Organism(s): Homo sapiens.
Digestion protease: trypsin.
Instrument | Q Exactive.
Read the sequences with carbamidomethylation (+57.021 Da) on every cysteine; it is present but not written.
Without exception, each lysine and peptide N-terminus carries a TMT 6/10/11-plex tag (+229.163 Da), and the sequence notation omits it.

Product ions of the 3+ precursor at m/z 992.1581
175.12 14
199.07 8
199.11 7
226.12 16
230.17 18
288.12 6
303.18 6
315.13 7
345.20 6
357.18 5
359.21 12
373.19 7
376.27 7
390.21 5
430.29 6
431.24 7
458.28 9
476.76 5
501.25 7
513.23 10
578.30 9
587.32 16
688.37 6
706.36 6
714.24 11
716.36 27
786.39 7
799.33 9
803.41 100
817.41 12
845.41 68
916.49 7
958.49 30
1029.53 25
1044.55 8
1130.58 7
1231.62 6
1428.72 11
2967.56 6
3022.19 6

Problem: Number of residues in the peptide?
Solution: It has 25 residues.

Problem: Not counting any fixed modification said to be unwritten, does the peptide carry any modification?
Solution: None.

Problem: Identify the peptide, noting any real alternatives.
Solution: EVEEELATSGGQSPTGEQIPQFQQR, probability 0.99

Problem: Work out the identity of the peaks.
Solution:
y1 175.12
y2 303.18
y3 431.24
y4 578.30
y5 706.36
y6 803.41
y7 916.49
y8 1044.55
y12 1428.72
b1 359.21
b2 458.28
b3 587.32
b4 716.36
b5 845.41
b6 958.49
b7 1029.53
b8 1130.58
y6-NH3 786.39
a2 430.29
a4 688.37
a5 817.41
internal PT 199.11
internal PQ 226.12
internal TGE 288.12
internal GEQ 315.13
internal PQF 373.19
internal PQFQ 501.25
internal PTGEQ 513.23
intact tag 230.17

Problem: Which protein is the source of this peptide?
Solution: Microtubule-actin cross-linking factor 1, isoforms 6/7 (MACF1, O94854), residues 1707 to 1731.

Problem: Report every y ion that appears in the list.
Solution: y1, y2, y3, y4, y5, y6, y7, y8 and y12.

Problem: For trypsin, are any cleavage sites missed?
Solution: No, none.

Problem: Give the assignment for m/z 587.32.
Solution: m/z 587.32 is labelled b3, which refers to the first 3 residues (EVE), charge 1+.